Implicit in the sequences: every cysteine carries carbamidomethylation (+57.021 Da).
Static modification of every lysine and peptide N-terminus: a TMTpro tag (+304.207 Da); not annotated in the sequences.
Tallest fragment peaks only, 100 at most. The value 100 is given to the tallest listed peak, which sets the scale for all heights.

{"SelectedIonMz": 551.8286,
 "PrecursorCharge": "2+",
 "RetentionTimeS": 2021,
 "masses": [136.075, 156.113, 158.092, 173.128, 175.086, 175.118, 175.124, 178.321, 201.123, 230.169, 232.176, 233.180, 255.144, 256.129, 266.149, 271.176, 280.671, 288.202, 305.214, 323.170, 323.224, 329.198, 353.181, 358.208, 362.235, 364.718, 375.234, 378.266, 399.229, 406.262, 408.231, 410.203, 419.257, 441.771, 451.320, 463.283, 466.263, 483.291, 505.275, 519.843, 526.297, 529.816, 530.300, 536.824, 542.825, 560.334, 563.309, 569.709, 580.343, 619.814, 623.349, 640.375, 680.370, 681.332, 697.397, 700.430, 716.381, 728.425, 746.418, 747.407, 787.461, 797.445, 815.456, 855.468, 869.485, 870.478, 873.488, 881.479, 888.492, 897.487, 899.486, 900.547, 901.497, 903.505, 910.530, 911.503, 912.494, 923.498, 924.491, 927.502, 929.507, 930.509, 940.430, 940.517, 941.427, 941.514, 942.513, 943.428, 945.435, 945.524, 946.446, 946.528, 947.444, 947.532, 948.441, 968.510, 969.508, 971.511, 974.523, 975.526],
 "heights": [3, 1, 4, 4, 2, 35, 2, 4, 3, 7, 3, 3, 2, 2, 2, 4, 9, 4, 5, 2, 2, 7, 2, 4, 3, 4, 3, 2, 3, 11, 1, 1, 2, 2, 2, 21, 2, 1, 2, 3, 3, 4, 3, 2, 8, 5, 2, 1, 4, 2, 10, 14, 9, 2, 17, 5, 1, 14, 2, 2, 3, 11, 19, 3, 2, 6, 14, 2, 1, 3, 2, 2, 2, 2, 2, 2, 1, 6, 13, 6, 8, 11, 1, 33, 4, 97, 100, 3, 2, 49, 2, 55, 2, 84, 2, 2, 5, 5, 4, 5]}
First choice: TGPPASIR
Probability correct: 0.99
Could also be: -
Elemental formula: C42[13C]7H84N12[15N]2O14
Calculated mass: 1101.6467 Da
Explained intensity: 26%
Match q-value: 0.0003
Residues the ladder does not order: P4-A5
Ion assignments: y1-NH3 = 158.092 | y1 = 175.118 | int(PAS) = 256.129 | int(PPA) = 266.149 | y2-NH3 = 271.176 | y2 = 288.202 | whole tag = 305.214 | int(GPPA) = 323.170 | int(PPAS) = 353.181 | y3-NH3 = 358.208 | y3 = 375.234 | a1 = 378.266 | b1 = 406.262 | b2 = 463.283 | int(PPASI) = 466.263 | y5-NH3 = 526.297 | parent-H2O^2+ = 542.825 | b3 = 560.334 | y6-NH3 = 623.349 | y6 = 640.375 | y7-NH3 = 680.370 | y7 = 697.397 | a5 = 700.430 | b5 = 728.425 | a6 = 787.461 | b6-H2O = 797.445 | b6 = 815.456 | b7-H2O = 910.530

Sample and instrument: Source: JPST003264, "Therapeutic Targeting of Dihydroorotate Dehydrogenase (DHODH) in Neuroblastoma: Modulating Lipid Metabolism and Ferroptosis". Sample: Homo sapiens. The protease here was trypsin. Fragmentation was carried out by HCD, with Orbitrap Fusion Lumos as the instrument.